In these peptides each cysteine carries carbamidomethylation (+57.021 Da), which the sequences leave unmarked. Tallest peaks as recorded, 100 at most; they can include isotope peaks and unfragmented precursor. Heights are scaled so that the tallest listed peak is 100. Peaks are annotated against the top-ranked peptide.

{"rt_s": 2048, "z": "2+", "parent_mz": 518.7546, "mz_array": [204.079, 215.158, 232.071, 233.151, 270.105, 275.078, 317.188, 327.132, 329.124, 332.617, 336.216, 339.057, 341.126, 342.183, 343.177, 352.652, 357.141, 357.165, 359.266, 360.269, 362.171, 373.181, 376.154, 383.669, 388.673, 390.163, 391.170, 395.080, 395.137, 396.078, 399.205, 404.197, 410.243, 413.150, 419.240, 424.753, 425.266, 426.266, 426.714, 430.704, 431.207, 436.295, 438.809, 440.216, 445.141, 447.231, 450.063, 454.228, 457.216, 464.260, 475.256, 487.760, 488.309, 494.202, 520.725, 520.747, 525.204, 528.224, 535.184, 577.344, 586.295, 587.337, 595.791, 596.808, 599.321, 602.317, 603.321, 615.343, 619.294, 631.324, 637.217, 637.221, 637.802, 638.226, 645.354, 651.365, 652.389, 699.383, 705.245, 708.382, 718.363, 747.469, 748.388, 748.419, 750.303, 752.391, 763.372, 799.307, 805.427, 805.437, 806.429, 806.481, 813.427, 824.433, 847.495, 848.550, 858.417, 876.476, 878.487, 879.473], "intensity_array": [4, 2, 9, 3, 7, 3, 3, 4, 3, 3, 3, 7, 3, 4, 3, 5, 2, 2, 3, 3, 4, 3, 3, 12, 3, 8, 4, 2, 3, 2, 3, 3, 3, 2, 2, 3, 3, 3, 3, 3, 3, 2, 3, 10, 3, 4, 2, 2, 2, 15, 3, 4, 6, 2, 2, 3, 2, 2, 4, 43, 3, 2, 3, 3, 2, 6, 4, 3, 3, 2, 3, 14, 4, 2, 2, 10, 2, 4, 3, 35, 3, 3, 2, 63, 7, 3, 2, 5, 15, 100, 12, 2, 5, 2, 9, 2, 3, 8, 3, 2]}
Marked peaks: [(204.079, "a2"), (232.071, "b2"), (317.188, "y3"), (329.124, "b3"), (342.183, "internal PML"), (447.231, "y4-NH3"), (464.260, "y4"), (577.344, "y5"), (631.324, "internal PMLFAA"), (708.382, "y6"), (805.437, "y7"), (876.476, "y8")]
Peptide candidates:
#1 CAPMLFAAR - 99%
Calculated mass: 1035.4994 Da | Explained intensity: 37% | Source protein: Serine-pyruvate aminotransferase (CCNA_02687, A0A0H3CB84) | Location: 287-295 | Species: Caulobacter vibrioides | Measured neutral mass: 1035.495 Da

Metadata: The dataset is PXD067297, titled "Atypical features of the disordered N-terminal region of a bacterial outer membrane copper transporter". Taxonomy: Caulobacter vibrioides NA1000. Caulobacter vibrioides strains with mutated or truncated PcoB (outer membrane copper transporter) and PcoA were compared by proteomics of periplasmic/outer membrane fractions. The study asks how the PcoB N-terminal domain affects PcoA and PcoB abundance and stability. Recorded for this sample: strain: NA1000; medium: PYE. Enzyme used for proteolysis: trypsin. Spectra were acquired on timsTOF Pro.